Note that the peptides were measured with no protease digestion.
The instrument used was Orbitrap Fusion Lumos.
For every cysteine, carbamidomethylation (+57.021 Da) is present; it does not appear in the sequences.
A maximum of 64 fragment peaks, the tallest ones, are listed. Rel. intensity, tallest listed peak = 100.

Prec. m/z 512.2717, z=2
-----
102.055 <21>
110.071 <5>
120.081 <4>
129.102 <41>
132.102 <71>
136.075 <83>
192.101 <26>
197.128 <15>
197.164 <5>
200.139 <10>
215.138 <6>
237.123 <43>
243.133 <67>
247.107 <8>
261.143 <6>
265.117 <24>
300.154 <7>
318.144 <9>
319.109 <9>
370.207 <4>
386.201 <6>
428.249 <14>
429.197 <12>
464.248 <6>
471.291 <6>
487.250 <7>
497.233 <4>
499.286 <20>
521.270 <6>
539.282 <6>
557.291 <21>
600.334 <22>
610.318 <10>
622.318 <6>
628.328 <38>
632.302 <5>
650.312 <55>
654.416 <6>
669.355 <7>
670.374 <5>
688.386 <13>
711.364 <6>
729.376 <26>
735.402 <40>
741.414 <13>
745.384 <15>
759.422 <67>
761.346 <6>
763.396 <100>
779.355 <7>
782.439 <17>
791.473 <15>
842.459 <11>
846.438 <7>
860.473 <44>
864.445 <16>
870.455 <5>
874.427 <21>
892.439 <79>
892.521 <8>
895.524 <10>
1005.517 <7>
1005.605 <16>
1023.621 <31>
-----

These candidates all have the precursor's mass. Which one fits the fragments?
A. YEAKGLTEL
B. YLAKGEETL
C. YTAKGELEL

Final answer: C, YTAKGELEL.

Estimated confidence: 99%
Assignments:
- 102.055: Imm-E
- 132.102: y1+
- 136.075: Imm-Y
- 200.139: int AK
- 237.123: a2+
- 243.133: y2-H2O+
- 247.107: b2-H2O+
- 261.143: y2+
- 265.117: b2+
- 300.154: int GEL
- 318.144: b3-H2O+
- 386.201: int AKGE
- 428.249: int KGEL
- 429.197: int GELE
- 464.248: b4+
- 521.270: b5+
- 622.318: a6+
- 632.302: b6-H2O+
- 650.312: b6+
- 670.374: y6-H2O+
- 688.386: y6+
- 735.402: a7+
- 741.414: y7-H2O+
- 745.384: b7-H2O+
- 759.422: y7+
- 763.396: b7+
- 842.459: y8-H2O+
- 860.473: y8+
- 864.445: a8+
- 874.427: b8-H2O+
- 892.439: b8+